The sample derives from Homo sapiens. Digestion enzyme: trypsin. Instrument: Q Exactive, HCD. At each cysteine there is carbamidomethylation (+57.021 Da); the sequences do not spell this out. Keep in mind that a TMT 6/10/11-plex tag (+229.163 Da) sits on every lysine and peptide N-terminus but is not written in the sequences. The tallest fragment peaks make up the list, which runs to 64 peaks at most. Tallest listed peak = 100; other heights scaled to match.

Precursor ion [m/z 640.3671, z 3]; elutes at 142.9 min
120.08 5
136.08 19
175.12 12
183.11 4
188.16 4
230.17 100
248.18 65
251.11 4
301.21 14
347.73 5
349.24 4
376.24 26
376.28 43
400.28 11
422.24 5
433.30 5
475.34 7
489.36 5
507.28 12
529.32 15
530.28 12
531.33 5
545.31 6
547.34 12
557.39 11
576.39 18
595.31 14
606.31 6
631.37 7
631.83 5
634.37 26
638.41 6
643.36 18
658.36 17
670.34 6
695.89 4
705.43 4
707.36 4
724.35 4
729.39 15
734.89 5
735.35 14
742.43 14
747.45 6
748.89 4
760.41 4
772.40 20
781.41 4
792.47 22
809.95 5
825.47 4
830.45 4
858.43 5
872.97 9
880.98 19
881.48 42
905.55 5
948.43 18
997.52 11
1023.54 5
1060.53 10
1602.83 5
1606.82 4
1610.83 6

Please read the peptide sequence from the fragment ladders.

Precursor (3+) at m/z 640.3671: neutral mass 1918.079 Da.

The y ions, taken from the C-terminus, build up from water plus a proton (19.018):
y1 376.28: +357.26 = K(+229.16)
y2 489.36: +113.08 = L/I
y3 576.39: +87.03 = S
y4 705.43: +129.04 = E
y5 792.47: +87.04 = S
y6 905.55: +113.08 = L/I
Beyond the last y ion, up to the whole peptide (MH+): 1013.54 = a gap of unknown composition

Beginning at a proton (1.007), read the b ions from the N-terminus:
b1 301.21: +300.20 = A with the terminal +229.16
b2 400.28: +99.07 = V
b3 529.32: +129.04 = E
b4 658.36: +129.04 = E
b5 729.39: +71.03 = A
b6 858.43: +129.04 = E

Given the precursor mass, the b ion at 858.43 and the y ion at 905.55 break bonds that are 156.11 apart: R

Assigned peptide AVEEAERLSESLK, theoretical mass 1918.078 Da. The masses do not tell L from I, so that choice is not read from the ladders.

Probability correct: 99%
Matched peaks: 376.28 (y1+); 489.36 (y2+); 576.39 (y3+); 705.43 (y4+); 792.47 (y5+); 905.55 (y6+); 531.33 (y7++); 631.37 (y9++); 695.89 (y10++); 760.41 (y11++); 507.28 (y11+++); 809.95 (y12++); 301.21 (b1+); 400.28 (b2+); 529.32 (b3+); 658.36 (b4+); 729.39 (b5+); 858.43 (b6+); 997.52 (b7-NH3+); 707.36 (b11-NH3++); 830.45 (a6+); 230.17 (cleaved tag)